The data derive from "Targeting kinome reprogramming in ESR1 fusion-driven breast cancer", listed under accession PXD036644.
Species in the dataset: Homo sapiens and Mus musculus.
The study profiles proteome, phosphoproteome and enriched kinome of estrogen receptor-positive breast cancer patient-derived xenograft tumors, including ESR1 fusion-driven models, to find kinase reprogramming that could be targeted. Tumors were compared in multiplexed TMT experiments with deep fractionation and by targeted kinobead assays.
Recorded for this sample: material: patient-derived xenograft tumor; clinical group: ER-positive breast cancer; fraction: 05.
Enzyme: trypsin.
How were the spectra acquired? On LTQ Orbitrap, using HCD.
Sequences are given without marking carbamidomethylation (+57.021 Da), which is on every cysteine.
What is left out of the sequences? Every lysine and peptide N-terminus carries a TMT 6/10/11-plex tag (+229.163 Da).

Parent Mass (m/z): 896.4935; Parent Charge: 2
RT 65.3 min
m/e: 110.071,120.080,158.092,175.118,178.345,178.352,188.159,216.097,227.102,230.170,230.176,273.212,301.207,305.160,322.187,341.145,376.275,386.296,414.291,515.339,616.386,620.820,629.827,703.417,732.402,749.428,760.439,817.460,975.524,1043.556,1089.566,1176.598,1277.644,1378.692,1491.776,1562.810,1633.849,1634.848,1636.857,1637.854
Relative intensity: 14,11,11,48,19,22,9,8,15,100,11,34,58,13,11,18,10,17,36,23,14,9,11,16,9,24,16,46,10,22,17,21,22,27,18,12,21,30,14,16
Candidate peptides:
  ALTTSGGPENTLVFR (very high)
Calculated mass: 1790.9730 Da
Intensity explained: 77%
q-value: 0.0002
Protein match: KN motif and ankyrin repeat domain-containing protein 2 (Kank2, Q8BX02)
Residues: 368-382
Precursor neutral mass: 1790.972 Da
Order not fixed by the main ion series: P8-E9, N10-V13
Assignments:
immonium F	120.080
y1-NH3	158.092
y1	175.118
NT internal	216.097
PE internal	227.102
intact tag	230.170
a1	273.212
b1	301.207
y2-NH3	305.160
y2	322.187
PEN internal	341.145
a2	386.296
b2	414.291
b3	515.339
b4	616.386
b5	703.417
y6-NH3	732.402
y6	749.428
b6	760.439
b7	817.460
y8	975.524
b9	1043.556
y10	1089.566
y11	1176.598
y12	1277.644
y13	1378.692
y14	1491.776